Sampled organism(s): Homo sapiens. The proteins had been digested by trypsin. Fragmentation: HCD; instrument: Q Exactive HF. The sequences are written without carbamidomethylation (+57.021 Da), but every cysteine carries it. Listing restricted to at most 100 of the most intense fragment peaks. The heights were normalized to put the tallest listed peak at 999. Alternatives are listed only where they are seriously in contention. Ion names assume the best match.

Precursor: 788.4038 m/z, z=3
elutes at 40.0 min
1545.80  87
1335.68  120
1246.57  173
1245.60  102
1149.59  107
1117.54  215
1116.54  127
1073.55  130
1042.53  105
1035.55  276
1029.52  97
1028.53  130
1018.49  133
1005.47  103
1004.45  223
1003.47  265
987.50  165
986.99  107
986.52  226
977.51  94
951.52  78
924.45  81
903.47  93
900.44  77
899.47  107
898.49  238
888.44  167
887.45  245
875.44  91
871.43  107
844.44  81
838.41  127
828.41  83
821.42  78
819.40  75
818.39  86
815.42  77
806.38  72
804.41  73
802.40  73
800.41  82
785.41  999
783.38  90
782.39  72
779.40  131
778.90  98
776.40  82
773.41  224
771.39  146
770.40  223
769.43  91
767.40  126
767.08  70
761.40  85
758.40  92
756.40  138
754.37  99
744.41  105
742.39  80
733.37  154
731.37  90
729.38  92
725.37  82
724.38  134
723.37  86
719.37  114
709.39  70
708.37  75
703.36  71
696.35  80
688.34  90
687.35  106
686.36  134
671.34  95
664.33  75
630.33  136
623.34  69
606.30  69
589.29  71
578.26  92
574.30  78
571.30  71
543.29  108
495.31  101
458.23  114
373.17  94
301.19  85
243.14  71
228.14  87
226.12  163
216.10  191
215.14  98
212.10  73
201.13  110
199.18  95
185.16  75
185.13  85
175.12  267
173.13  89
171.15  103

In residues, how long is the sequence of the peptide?
A total of 20 residues.

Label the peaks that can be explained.
y1 +R at 175.12; y5 at 589.29; y6 +V at 688.34; y7 +P at 785.41; y8 +L at 898.49; y9 +H at 1035.55; y13 at 1545.80; y13^2+ at 773.41; y15^2+ +LM(ox) at 903.47; b3 +DKE at 373.17; b6 +NAL at 671.34; b7 +M(ox) at 818.39; b14^2+ at 838.41; y17-17^2+ at 987.50; b2-18 at 226.12; b7-64 at 754.37; prec-18^3+ at 782.39

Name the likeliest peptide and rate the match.
DKENALM(ox)PNWLHLPVGYHGR
Match confidence: very strong, 99%
Lower-ranked matches: none

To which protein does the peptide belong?
Fumarylacetoacetase (FAH, P16930), residues 143 to 162.

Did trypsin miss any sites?
1 missed: after K2.

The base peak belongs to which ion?
m/z 785.41 is labelled y7, which refers to the last 7 residues (PVGYHGR), charge 1+.

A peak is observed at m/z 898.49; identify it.
m/z 898.49 is identified as y8, representing the last 8 residues (LPVGYHGR), charge 1+.